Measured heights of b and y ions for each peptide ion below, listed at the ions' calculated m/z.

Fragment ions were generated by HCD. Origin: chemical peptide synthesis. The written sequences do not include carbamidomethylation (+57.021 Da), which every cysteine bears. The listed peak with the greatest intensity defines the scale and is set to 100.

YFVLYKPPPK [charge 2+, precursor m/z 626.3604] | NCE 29
147.113 | 3 (y1)
244.166 | 10 (y2)
311.139 | 95 (b2)
341.218 | 12 (y3)
410.207 | 37 (b3)
421.760 | 7 (y7^2+)
438.271 | 100 (y4)
471.295 | 24 (y8^2+)
504.781 | 1 (b8^2+)
523.292 | 6 (b4)
544.829 | 13 (y9^2+)
566.366 | 17 (y5)
686.355 | 3 (b5)
729.429 | 49 (y6)
842.513 | 69 (y7)
911.503 | 3 (b7)
941.582 | 62 (y8)
1008.555 | 1 (b8)
1088.650 | 5 (y9)

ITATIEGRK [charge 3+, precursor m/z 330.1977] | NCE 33
147.113 | 15 (y1)
215.139 | 14 (b2)
245.143 | 2 (y4^2+)
301.685 | 11 (y5^2+)
352.208 | 9 (y6^2+)
360.235 | 35 (y3)
387.727 | 3 (y7^2+)
438.251 | 3 (y8^2+)
489.278 | 100 (y4)
602.362 | 46 (y5)
686.372 | 5 (b7)
703.410 | 54 (y6)
774.447 | 6 (y7)

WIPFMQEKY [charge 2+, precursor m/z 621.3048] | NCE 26
182.081 | 1 (y1)
300.171 | 23 (b2)
471.723 | 62 (y7^2+)
567.277 | 1 (y4)
698.318 | 4 (y5)
845.386 | 3 (y6)
942.439 | 100 (y7)

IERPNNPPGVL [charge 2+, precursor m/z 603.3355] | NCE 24
132.102 | 20 (y1)
231.170 | 10 (y2)
243.134 | 8 (b2)
362.690 | 9 (b6^2+)
385.245 | 13 (y4)
399.235 | 16 (b3)
411.217 | 18 (b7^2+)
459.743 | 11 (b8^2+)
482.297 | 80 (y5)
488.254 | 52 (b9^2+)
537.788 | 98 (b10^2+)
596.340 | 5 (y6)
610.331 | 8 (b5)
724.374 | 100 (b6)
807.436 | 10 (y8)
821.426 | 13 (b7)
963.537 | 6 (y9)
975.501 | 34 (b9)
1074.569 | 22 (b10)
1092.580 | 4 (y10)

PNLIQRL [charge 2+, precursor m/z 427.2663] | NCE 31
132.102 | 4 (y1)
212.103 | 57 (b2)
288.203 | 8 (y2)
325.187 | 13 (b3)
416.262 | 54 (y3)
529.346 | 56 (y4)
642.430 | 61 (y5)
722.431 | 4 (b6)
756.473 | 100 (y6)

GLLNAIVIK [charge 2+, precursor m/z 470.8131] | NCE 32
147.113 | 29 (y1)
171.113 | 53 (b2)
260.197 | 34 (y2)
284.197 | 20 (b3)
359.265 | 44 (y3)
385.760 | 4 (y7^2+)
398.240 | 50 (b4)
469.277 | 3 (b5)
472.349 | 19 (y4)
543.386 | 40 (y5)
582.361 | 2 (b6)
657.429 | 100 (y6)
770.513 | 84 (y7)

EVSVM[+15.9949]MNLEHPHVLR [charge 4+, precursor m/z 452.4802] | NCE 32
175.119 | 15 (y1)
229.118 | 5 (b2)
262.669 | 7 (y4^2+)
288.203 | 9 (y2)
311.195 | 37 (y5^2+)
334.194 | 3 (y8^3+)
379.725 | 21 (y6^2+)
387.271 | 13 (y3)
415.219 | 3 (b4)
444.246 | 13 (y7^2+)
464.901 | 7 (y11^3+)
497.923 | 3 (y12^3+)
500.788 | 20 (y8^2+)
524.330 | 15 (y4)
557.809 | 34 (y9^2+)
562.254 | 3 (b5)
621.383 | 100 (y5)
623.330 | 32 (y10^2+)
696.847 | 28 (y11^2+)
758.442 | 21 (y6)
887.485 | 11 (y7)
1000.569 | 4 (y8)
1114.612 | 3 (y9)